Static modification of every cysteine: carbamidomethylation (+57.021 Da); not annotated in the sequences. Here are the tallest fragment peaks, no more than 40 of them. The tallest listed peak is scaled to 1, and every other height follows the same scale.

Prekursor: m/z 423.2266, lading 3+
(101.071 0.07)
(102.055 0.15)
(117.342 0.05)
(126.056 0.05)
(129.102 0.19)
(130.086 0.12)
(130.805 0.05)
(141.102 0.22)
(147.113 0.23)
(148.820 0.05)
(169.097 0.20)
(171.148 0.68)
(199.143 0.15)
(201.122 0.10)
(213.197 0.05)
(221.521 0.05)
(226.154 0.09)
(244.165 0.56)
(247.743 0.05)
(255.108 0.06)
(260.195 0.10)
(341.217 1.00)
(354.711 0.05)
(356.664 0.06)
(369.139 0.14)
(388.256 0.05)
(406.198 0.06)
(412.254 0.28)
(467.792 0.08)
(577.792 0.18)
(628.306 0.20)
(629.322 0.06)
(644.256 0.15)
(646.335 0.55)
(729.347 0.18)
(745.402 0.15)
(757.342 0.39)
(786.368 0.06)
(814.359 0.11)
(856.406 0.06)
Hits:
1) IDRENEVAPPK 0.99
Matched intensity: 59% | Cleavages seen: 7 of 10 | Measured neutral mass: 1266.658 Da | Order not shown by the fragments: D2-N5
Fragment ions:
- y1, 147.113
- y2, 244.165
- y3, 341.217
- y4, 412.254
- y10 2+, 577.792
- b5, 628.306
- b6, 757.342
- b7, 856.406
- y1-H2O, 129.102
- y1-NH3, 130.086
- y2-H2O, 226.154
- a2, 201.122
- a6, 729.347
- internal-AP-CO, 141.102
- internal-AP, 169.097
- Imm-E, 102.055

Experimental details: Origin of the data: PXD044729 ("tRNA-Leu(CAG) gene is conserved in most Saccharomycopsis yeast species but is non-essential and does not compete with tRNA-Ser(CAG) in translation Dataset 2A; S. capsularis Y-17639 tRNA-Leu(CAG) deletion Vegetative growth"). Origin (species): Saccharomycopsis capsularis. The study asks whether the conserved tRNA-Leu(CAG) gene in Saccharomycopsis yeasts, which translate CUG as serine, contributes to leucine translation at CUG codons. This dataset covers proteomics of an S. capsularis strain with the single tRNA-Leu(CAG) gene deleted, grown vegetatively, to check the amino acid identity at CUG sites. Sample conditions: strain: NRRL Y-17639; genotype: tRNA-Leu(CAG) deletion; material: cells; medium: YPD agar; time: 3 days vegetative growth. Proteins were digested with trypsin. Measured on Q Exactive. Fragments with a clear isotope pattern were recalculated as singly charged ions.